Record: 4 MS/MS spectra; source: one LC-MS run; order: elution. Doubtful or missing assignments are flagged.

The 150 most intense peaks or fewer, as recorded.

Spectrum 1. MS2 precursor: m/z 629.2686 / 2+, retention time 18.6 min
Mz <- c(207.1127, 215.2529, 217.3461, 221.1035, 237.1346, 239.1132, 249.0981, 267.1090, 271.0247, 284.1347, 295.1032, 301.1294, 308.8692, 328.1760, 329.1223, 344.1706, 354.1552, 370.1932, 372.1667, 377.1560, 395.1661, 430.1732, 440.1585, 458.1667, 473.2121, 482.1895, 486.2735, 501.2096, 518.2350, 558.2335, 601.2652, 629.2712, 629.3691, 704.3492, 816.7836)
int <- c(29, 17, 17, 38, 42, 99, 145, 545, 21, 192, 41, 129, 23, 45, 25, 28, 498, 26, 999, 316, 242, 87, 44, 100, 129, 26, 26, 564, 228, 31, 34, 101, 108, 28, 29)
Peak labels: none
Leading candidate: no confident match

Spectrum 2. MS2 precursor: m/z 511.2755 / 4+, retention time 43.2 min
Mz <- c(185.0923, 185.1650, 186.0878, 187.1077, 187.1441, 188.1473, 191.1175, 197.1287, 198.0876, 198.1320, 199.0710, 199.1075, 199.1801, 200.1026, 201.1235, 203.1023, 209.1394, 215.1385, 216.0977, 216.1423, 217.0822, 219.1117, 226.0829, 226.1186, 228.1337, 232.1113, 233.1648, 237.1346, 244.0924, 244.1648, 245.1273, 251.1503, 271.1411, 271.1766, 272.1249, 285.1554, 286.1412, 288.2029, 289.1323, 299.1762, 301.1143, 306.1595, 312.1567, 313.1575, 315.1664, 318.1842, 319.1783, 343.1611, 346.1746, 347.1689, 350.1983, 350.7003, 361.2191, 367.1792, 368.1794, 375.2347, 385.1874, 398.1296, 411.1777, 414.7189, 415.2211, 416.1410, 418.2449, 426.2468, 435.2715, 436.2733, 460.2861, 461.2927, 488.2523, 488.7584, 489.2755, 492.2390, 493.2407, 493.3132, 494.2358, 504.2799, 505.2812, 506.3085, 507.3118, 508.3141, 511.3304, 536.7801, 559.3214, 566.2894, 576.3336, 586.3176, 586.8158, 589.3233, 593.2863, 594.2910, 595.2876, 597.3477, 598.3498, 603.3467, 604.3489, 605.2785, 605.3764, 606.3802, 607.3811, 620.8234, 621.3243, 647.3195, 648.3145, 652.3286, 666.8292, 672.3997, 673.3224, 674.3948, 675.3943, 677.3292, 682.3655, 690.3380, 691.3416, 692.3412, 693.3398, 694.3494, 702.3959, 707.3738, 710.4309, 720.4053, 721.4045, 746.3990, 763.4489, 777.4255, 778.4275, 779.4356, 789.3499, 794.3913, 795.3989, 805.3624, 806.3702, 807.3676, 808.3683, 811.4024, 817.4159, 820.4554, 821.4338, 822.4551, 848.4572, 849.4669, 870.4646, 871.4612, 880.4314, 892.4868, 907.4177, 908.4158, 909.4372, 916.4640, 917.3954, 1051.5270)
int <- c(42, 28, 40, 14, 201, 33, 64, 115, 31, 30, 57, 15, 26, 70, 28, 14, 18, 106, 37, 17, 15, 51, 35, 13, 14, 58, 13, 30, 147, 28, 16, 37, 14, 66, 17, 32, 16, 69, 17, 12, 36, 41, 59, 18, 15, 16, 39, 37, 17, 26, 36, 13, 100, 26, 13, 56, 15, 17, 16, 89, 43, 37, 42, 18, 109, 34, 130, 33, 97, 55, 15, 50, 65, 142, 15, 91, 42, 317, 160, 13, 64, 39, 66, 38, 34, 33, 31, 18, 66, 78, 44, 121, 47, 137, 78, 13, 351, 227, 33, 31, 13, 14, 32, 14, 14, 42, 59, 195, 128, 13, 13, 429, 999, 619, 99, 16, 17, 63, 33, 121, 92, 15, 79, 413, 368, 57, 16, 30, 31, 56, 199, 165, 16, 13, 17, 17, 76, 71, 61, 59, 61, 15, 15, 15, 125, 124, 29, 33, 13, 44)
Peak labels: none
Leading candidate: unassigned

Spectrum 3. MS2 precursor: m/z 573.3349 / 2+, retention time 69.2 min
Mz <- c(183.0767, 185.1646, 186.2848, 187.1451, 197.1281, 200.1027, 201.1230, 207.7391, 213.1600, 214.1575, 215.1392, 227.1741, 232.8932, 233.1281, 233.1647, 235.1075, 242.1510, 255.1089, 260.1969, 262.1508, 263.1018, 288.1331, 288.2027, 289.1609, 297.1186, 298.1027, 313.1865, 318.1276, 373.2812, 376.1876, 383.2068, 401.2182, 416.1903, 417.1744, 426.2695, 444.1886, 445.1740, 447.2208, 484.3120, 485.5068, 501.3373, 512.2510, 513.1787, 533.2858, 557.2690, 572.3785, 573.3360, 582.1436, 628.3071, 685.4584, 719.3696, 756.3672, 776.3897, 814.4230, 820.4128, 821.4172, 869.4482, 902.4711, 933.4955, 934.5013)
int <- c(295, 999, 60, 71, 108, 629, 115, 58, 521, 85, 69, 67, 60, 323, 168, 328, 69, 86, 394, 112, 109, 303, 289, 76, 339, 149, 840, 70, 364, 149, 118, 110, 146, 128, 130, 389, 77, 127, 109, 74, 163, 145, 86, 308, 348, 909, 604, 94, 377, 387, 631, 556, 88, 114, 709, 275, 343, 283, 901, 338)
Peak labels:
- 289.1609: y2+ +NR
- 533.2858: y4+ +ML
- 719.3696: y5+ +W
- 820.4128: y6+ +T
- 933.4955: y7+ +L
- 213.1600: b2+ +LV
- 185.1646: a2+
- 383.2068: internal LTW-H2O
- 401.2182: internal LTW
- 821.4172: y6+ isotope
- 934.5013: y7+ isotope
Leading candidate: LVLTWMLNR - 0.70

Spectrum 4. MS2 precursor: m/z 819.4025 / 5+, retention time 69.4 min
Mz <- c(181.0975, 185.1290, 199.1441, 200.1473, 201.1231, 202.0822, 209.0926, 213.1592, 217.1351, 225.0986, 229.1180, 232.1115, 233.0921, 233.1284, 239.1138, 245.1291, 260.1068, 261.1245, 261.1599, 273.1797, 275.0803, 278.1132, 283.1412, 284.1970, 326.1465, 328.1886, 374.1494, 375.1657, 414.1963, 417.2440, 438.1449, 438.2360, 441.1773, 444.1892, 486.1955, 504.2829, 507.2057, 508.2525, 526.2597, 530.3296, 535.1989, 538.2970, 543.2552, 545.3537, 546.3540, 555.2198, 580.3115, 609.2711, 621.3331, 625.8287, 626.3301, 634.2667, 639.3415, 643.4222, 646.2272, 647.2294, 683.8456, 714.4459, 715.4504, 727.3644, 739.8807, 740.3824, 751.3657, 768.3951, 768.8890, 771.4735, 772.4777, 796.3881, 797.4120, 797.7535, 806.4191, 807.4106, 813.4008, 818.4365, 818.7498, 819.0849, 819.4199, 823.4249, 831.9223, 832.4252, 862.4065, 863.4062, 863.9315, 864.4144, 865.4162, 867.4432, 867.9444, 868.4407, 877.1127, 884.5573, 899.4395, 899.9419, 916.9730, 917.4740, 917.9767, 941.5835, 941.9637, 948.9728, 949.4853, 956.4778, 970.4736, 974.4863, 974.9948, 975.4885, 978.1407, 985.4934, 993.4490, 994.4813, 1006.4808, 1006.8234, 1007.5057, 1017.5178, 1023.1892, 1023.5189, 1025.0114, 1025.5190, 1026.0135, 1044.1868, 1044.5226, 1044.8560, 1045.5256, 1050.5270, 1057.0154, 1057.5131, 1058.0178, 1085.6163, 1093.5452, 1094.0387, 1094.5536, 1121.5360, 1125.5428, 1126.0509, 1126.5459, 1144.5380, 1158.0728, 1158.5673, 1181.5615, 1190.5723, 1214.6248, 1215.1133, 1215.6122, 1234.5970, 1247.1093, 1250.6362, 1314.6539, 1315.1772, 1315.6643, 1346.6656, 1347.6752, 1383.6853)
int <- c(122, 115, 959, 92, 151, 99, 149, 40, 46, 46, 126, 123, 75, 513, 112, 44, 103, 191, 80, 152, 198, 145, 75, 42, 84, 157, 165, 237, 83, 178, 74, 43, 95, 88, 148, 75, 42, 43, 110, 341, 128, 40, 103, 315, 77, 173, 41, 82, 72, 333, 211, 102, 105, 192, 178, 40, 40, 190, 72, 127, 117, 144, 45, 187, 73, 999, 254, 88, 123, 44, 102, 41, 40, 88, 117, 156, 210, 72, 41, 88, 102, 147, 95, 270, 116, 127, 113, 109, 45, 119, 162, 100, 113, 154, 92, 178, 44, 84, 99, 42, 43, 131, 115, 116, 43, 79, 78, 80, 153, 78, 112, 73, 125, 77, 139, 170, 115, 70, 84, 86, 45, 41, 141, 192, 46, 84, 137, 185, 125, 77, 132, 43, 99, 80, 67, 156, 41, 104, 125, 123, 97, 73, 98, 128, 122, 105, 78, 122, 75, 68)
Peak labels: none
Leading candidate: unassigned

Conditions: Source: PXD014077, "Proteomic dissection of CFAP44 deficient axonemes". Origin (species): Leishmania mexicana MHOM/GT/2001/U1103. Proteins were subjected to digestion with trypsin. Acquired on Q Exactive with HCD.